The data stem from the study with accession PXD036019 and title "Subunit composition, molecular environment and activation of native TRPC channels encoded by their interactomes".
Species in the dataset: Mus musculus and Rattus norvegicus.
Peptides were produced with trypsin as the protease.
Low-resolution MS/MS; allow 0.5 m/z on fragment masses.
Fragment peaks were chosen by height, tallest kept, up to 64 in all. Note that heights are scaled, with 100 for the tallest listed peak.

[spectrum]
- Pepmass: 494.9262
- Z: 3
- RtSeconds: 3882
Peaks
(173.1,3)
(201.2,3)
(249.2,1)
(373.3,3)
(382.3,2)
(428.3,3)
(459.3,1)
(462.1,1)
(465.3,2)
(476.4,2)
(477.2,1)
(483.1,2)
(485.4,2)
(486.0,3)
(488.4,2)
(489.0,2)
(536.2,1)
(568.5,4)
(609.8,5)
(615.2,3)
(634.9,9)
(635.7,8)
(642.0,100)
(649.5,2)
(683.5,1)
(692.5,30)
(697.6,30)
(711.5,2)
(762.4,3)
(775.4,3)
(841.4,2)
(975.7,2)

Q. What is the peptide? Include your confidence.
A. VTFC[+57.0215]PDKVEFLK (99%)

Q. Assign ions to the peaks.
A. 642.0 is y10^2, 692.5 is y11^2, 635.7 is y5, 568.5 is y9^2, 201.2 is b2, 173.1 is a2, 975.7 is y8, 382.3 is y6^2, 488.4 is y8^2